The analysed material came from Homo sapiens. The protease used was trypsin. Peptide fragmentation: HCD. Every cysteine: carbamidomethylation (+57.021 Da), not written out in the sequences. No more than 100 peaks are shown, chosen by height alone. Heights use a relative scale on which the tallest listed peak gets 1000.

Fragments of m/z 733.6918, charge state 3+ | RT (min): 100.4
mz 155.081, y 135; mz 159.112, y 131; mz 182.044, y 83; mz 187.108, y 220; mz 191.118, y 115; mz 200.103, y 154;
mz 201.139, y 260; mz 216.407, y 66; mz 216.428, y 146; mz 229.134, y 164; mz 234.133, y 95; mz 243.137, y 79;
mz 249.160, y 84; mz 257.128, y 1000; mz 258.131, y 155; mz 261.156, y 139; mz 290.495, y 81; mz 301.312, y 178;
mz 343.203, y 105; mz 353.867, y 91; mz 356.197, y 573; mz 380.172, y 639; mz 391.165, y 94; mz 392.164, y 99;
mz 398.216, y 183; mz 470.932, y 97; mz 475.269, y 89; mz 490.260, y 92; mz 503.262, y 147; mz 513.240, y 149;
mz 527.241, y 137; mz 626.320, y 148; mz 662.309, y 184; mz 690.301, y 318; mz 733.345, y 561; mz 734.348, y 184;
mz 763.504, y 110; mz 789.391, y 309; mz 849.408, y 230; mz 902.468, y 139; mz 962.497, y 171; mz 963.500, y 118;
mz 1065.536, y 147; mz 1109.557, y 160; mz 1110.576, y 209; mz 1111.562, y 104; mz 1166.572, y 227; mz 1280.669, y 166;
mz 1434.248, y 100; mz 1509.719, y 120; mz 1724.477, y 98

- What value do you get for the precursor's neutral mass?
  Mass (neutral) 2198.054 Da, computed as (m/z − 1.00728) × 3.

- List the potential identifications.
  AGAFDDLTELTYLYLDHNK - 0.99

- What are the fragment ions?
  * 200.103 = b3
* 257.128 = y4++
* 261.156 = y2
* 398.216 = y3
* 513.240 = y4
* 626.320 = y5
* 662.309 = a7
* 690.301 = b7
* 789.391 = y6
* 902.468 = y7
* 1065.536 = y8
* 1166.572 = y9

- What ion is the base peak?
  The peak at m/z 257.128 is y4++: the last 4 residues (DHNK), charge 2+.

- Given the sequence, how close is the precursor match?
  Referenced to the computed m/z of 733.6917, the error is +0.2 ppm.